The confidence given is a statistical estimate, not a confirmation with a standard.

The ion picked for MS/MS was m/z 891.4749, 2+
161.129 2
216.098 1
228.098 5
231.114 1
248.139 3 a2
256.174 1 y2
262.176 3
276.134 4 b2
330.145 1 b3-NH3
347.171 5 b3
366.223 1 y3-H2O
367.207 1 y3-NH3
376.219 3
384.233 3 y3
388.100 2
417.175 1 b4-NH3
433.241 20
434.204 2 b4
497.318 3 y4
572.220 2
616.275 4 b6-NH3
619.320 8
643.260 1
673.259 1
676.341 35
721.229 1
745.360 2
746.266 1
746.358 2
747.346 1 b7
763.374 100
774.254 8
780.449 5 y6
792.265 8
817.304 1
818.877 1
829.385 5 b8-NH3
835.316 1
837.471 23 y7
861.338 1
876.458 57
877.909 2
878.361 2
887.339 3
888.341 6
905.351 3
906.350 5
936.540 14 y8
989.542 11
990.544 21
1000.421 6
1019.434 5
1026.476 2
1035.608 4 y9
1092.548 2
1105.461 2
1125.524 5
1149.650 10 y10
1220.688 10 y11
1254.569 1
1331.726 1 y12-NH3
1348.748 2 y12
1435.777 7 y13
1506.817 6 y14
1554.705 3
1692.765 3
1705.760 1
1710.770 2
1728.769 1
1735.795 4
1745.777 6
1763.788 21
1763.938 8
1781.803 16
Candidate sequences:
#1 QFASQANVVGPWIQTK(+8.01) (99%)
Modified residues: a heavy SILAC label on K16
Molecular formula: C75[13C]6H124N20[15N]2O23
Monoisotopic mass: 1780.9352 Da
Explained intensity: 22%
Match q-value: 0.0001
Source protein: Alpha-actinin-4 (ACTN4, O43707)
Residues: 653-668
Measured neutral mass: 1780.935 Da
Residues the ladder does not order: Q1-F2, P11-W12, T15-K16

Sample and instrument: Sampled organism(s): Homo sapiens. Enzyme used for proteolysis: trypsin. Instrument of acquisition: Orbitrap Fusion Lumos. Fragment peaks have been charge-reduced to 1+ wherever their charge could be determined.